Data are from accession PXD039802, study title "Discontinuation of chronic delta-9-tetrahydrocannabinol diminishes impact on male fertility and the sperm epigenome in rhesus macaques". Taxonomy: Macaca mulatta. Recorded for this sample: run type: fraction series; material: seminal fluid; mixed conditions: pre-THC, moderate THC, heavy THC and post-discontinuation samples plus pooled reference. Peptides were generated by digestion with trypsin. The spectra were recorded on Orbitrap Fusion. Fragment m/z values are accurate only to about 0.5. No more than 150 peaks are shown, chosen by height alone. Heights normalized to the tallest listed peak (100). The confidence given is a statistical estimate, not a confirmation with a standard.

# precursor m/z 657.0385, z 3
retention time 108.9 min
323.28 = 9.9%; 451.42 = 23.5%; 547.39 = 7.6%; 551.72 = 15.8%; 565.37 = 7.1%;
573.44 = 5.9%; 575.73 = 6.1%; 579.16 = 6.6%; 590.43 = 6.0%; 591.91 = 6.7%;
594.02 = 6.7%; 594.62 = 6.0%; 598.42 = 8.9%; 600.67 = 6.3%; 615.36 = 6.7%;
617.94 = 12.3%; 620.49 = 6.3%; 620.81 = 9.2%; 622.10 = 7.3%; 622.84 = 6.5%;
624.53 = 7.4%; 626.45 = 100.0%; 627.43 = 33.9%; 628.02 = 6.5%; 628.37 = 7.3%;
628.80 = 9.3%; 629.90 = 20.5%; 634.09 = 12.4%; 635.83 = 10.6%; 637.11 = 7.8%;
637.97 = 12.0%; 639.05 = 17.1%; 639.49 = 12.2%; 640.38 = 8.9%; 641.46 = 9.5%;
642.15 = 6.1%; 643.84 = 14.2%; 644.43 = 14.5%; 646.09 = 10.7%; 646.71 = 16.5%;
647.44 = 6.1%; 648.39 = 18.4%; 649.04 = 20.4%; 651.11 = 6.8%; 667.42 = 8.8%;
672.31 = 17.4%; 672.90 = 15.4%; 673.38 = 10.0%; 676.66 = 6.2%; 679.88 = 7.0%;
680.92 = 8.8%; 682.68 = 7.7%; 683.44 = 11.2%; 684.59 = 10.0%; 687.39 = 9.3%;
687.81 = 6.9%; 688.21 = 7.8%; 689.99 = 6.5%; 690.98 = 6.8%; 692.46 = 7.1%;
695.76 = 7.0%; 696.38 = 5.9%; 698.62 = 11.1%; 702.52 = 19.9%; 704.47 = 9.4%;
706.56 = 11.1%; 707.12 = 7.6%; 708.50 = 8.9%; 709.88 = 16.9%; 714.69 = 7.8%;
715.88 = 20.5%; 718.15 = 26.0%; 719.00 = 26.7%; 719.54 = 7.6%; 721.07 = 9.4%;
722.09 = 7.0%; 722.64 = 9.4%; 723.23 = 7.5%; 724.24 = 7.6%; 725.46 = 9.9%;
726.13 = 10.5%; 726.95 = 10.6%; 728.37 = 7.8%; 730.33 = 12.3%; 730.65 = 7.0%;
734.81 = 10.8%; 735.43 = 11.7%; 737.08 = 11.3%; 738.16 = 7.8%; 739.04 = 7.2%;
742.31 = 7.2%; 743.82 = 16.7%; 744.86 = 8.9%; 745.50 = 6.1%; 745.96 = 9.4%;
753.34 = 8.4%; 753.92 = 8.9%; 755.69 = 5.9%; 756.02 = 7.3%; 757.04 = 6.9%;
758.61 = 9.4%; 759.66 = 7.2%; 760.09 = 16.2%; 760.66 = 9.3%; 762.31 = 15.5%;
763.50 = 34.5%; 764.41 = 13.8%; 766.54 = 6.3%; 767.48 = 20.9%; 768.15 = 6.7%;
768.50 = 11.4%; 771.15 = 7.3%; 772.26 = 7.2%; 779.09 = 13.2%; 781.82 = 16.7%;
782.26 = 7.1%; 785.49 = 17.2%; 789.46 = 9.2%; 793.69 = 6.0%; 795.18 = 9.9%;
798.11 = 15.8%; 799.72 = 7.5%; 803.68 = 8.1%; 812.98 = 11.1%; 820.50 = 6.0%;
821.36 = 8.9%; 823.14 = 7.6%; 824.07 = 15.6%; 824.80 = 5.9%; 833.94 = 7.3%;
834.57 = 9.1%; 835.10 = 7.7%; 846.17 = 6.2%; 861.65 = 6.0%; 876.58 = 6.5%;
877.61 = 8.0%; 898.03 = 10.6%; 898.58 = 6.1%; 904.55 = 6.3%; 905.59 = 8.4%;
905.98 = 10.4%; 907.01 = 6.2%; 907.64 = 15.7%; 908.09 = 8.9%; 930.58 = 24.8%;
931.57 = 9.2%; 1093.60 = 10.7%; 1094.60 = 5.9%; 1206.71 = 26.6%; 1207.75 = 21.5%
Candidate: [TMTpro]-YWLYYLHPILQR
Posterior probability: 0.98
Precursor mass error: -0.5 ppm
Explained intensity: 21%
Precursor neutral mass: 1968.094 Da
Peak annotations:
| m/z | ion |
|---|---|
| 626.45 | y5 |
| 627.43 | y5 13C |
| 672.31 | b7 2+ |
| 721.07 | b8 2+ |
| 763.50 | y6 |
| 764.41 | y6 13C |
| 767.48 | b3 |
| 876.58 | y7 |
| 898.03 | b11 2+ |
| 930.58 | b4 |
| 931.57 | b4 13C |
| 1093.60 | b5 |
| 1094.60 | b5 13C |
| 1206.71 | b6 |
| 1207.75 | b6 13C |